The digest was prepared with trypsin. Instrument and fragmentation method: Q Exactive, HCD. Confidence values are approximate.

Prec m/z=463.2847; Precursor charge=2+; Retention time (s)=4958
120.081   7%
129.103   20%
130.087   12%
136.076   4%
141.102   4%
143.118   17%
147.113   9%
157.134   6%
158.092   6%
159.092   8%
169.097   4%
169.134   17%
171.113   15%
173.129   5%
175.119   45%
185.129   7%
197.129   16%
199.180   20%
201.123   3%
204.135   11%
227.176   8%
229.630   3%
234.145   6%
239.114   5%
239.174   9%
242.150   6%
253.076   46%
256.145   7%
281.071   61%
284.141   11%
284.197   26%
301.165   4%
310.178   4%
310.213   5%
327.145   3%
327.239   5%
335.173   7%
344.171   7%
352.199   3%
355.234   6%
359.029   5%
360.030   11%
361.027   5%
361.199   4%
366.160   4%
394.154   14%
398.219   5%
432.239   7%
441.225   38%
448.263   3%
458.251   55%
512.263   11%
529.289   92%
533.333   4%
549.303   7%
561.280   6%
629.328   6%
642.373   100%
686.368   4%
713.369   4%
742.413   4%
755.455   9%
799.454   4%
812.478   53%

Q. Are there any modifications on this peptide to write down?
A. No modifications to list.

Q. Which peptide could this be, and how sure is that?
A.
#1 LGIIAPWR (confident, 99%)

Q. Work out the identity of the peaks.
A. 175.119 -> y1, 361.199 -> y2, 458.251 -> y3, 529.289 -> y4, 642.373 -> y5, 755.455 -> y6, 812.478 -> y7, 171.113 -> b2, 284.197 -> b3, 158.092 -> y1-NH3, 344.171 -> y2-NH3, 441.225 -> y3-NH3, 512.263 -> y4-NH3, 143.118 -> a2, 141.102 -> AP-CO internal, 157.134 -> IA-CO internal, 169.097 -> AP internal, 185.129 -> IA internal, 199.180 -> II-CO internal, 227.176 -> II internal, 256.145 -> PW-CO internal, 284.141 -> PW internal, 355.234 -> GIIA internal, 159.092 -> immonium W

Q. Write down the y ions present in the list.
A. y1, y2, y3, y4, y5, y6 and y7.

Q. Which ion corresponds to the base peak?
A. The signal at m/z 642.373 corresponds to y5, namely the last 5 residues (IAPWR), charge 1+.

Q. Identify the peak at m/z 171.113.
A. mz=171.113; ion=b2; description=the first 2 residues (LG), charge 1+

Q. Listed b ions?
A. b2 and b3.